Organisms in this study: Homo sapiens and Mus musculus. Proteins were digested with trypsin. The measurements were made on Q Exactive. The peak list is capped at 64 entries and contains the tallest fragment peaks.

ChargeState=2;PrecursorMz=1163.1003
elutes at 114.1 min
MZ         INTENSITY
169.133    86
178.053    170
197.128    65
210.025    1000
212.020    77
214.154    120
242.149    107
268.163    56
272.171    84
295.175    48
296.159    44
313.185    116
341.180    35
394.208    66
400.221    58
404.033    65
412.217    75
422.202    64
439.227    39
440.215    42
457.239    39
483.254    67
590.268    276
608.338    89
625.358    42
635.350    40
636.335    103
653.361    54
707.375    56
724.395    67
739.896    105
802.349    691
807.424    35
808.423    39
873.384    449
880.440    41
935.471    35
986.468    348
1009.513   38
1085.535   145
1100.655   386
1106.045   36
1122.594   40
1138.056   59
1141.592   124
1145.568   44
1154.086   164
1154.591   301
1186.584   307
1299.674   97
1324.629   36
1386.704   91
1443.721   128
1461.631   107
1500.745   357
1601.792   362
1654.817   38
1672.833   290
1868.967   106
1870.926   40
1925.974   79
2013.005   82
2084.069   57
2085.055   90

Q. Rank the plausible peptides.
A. QIASGPVATGGSITVLAPDSCQPR, probability 0.99

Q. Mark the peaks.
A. y2 (272.171) | y5 (590.268) | y7 (802.349) | y8 (873.384) | y9 (986.468) | y10 (1085.535) | y11 (1186.584) | y12 (1299.674) | y13 (1386.704) | y14 (1443.721) | y15 (1500.745) | y16 (1601.792) | y17 (1672.833) | y19 (1868.967) | y21 (2013.005) | b2 (242.149) | b3 (313.185) | b4 (400.221) | b5 (457.239) | b7 (653.361) | b8 (724.395) | b21 (1925.974) | y17-H2O (1654.817) | b3-H2O (295.175) | b3-NH3 (296.159) | b5-H2O (439.227) | b5-NH3 (440.215) | b7-H2O (635.350) | b7-NH3 (636.335) | b8-NH3 (707.375) | b9-H2O (807.424) | b9-NH3 (808.423) | a2 (214.154) | parent-H2O^2+ (1154.086) | parent-NH3^2+ (1154.591) | internal-PV-CO (169.133) | internal-PV (197.128) | internal-PVA (268.163) | internal-SGPV (341.180) | internal-PVATGG (483.254)

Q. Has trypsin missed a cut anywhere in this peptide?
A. Zero.

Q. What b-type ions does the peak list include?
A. b2, b3, b4, b5, b7, b8 and b21.

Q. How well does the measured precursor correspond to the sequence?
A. Theory gives m/z 1163.0970; the error is then +2.8 ppm.